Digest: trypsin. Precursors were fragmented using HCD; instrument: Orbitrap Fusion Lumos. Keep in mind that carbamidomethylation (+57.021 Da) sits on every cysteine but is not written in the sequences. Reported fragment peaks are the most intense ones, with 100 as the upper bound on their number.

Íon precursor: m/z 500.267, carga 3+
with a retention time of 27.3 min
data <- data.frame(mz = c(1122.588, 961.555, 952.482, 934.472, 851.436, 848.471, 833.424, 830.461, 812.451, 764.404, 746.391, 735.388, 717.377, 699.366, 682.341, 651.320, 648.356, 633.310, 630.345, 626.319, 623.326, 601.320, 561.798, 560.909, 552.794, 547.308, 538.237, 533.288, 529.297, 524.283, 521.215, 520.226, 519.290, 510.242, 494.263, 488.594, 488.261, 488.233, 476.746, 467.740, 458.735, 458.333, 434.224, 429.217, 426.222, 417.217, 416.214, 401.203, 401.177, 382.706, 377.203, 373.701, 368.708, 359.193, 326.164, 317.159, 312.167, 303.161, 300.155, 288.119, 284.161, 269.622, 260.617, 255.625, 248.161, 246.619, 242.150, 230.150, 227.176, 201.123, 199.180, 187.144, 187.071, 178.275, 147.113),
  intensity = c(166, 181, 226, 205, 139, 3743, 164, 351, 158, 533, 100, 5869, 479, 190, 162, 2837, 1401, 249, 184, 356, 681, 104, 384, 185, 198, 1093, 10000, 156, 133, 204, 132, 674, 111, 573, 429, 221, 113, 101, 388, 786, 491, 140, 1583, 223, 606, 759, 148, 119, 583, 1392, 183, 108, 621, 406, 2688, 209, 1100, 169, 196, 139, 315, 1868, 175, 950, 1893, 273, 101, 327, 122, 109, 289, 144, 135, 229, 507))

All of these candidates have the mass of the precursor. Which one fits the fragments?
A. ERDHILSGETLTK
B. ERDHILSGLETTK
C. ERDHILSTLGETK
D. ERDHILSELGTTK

The answer is ERDHILSTLGETK, option C. Matched b and y ions stand at 16 for A, 16 for B, 24 for C and 16 for D.

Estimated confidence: 0.99
Peak assignments:
y1 +K: 147.113
y2 +T: 248.161
y3 +E: 377.203
y4 +G: 434.224
y5 +L: 547.308
y6 +T: 648.356
y7 +S: 735.388
y8 +L: 848.471
y9 +I: 961.555
b3 +ERD: 401.177
b4 +H: 538.237
b4++: 269.622
b5 +I: 651.320
b5++: 326.164
b6 +L: 764.404
b6++: 382.706
b7 +S: 851.436
b7++: 426.222
b8 +T: 952.482
b8++: 476.746
b9++ +L: 533.288
b10 +G: 1122.588
b10++: 561.798
b11++ +E: 626.319
y2-H2O: 230.150
y3-H2O: 359.193
y4-H2O: 416.214
y5-H2O: 529.297
y6-H2O: 630.345
y7-H2O: 717.377
y8-H2O: 830.461
b4-H2O: 520.226
b4-NH3: 521.215
b4-H2O++: 260.617
b5-H2O: 633.310
b5-H2O++: 317.159
b6-H2O: 746.391
b6-H2O++: 373.701
b7-H2O: 833.424
b7-H2O++: 417.217
b8-H2O: 934.472
b8-H2O++: 467.740
b9-H2O++: 524.283
b10-H2O++: 552.794
a4: 510.242
a5: 623.326
precursor-H2O+++: 494.263
int GE: 187.071
int IL-CO: 199.180
int LS: 201.123
int IL: 227.176
int GET: 288.119
int LGE: 300.155
int TLGE: 401.203